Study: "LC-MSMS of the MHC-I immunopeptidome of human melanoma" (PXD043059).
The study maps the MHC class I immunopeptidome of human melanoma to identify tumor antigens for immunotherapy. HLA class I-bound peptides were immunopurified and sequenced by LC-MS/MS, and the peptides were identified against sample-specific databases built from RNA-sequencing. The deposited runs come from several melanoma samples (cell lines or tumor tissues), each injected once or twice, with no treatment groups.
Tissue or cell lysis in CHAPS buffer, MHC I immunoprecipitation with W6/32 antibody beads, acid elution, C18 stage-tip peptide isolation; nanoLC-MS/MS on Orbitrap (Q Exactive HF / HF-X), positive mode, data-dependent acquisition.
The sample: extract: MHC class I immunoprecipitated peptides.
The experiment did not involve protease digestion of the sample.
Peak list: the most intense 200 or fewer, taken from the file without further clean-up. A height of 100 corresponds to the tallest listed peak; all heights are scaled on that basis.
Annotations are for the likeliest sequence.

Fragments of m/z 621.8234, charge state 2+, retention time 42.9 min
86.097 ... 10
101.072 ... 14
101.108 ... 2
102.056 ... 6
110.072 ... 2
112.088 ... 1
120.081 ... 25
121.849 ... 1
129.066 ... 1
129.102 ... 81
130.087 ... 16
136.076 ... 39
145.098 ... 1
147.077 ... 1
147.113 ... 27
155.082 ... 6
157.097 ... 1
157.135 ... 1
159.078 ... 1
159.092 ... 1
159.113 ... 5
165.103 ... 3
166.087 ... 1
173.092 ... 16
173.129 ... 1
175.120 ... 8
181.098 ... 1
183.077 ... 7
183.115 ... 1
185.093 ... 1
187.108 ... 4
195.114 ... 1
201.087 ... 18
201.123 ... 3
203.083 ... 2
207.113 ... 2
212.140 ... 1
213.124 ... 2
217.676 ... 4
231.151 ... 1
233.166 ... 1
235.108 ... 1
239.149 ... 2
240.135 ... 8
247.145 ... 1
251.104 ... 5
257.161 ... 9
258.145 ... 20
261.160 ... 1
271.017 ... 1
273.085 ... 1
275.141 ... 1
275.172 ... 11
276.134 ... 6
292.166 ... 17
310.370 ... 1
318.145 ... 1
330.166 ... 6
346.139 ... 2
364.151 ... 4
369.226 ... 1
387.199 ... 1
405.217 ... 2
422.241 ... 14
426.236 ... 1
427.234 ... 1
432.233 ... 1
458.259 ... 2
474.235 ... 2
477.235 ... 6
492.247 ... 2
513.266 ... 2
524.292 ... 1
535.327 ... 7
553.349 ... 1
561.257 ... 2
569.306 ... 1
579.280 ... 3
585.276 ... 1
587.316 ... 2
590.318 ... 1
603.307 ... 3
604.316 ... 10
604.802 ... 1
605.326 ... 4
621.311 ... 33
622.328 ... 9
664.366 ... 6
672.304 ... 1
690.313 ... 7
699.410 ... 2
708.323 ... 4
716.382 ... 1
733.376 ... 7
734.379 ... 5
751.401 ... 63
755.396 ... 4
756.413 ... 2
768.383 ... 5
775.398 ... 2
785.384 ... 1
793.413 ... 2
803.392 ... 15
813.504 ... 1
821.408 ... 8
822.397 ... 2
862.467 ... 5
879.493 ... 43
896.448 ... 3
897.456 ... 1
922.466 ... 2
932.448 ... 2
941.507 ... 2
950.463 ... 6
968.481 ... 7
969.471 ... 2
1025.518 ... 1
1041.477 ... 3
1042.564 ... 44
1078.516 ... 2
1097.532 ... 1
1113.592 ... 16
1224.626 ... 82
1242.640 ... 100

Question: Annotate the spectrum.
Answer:
- 147.113: y1+
- 275.172: y2+
- 422.241: y3+
- 535.327: y4+
- 664.366: y5+
- 751.401: y6+
- 879.493: y7+
- 1042.564: y8+
- 1113.592: y9+
- 201.087: b2+
- 364.151: b3+
- 492.247: b4+
- 579.280: b5+
- 708.323: b6+
- 821.408: b7+
- 968.481: b8+
- 129.102: y1-H2O+
- 130.087: y1-NH3+
- 257.161: y2-H2O+
- 258.145: y2-NH3+
- 405.217: y3-NH3+
- 862.467: y7-NH3+
- 513.266: y8-NH3++
- 183.077: b2-H2O+
- 346.139: b3-H2O+
- 474.235: b4-H2O+
- 690.313: b6-H2O+
- 803.392: b7-H2O+
- 950.463: b8-H2O+
- 1078.516: b9-H2O+
- 102.056: a1+
- 173.092: a2+
- 793.413: a7+
- 1242.640: precursor+
- 207.113: internal AY-CO
- 233.166: internal LF-CO
- 235.108: internal AY
- 261.160: internal LF
- 276.134: internal FQ
- 292.166: internal YK
- 330.166: internal SEL
- 458.259: internal KSEL
- 477.235: internal SELF
- 86.097: immonium L/I
- 101.072: immonium Q
- 101.108: immonium K
- 120.081: immonium F
- 136.076: immonium Y

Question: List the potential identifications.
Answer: EAYKSELFQK (99%)